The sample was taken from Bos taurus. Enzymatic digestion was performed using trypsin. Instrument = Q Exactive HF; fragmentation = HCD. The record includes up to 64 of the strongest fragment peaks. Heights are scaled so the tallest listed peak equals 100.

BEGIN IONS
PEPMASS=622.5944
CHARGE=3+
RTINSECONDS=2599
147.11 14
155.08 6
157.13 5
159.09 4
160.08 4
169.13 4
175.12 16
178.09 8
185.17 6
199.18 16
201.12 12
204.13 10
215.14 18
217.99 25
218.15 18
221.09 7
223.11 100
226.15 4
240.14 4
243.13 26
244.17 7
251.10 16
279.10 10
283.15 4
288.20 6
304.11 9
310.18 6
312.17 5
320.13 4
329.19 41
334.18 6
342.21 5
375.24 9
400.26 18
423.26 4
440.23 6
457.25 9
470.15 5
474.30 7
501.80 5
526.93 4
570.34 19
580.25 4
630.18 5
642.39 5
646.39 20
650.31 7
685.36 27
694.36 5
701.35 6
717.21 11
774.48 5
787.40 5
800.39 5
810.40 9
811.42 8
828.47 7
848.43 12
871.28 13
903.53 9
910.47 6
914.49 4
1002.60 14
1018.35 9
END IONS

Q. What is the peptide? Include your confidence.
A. DC[Carbamidomethyl]GHC[Carbamidomethyl]SPGFYDLQPGR
Match confidence: 99%
Alternatives: nothing close

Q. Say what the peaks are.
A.
- y1, 175.12
- y3, 329.19
- y4, 457.25
- y5, 570.34
- y6, 685.36
- y7, 848.43
- b4, 470.15
- b5, 630.18
- b6, 717.21
- b8, 871.28
- b9, 1018.35
- y3-NH3, 312.17
- y4-NH3, 440.23
- y6-H2O(2+), 334.18

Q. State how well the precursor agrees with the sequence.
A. Calculation gives m/z 622.5946, hence an error of -0.4 ppm.

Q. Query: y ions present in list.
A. y1, y3, y4, y5, y6 and y7.

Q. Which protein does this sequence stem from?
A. Laminin subunit gamma 3 (LAMC3, F1N0T1), residues 899 to 914.

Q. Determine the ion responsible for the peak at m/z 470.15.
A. The ion at m/z 470.15 is b4, corresponding to the first 4 residues (DCGH), charge 1+.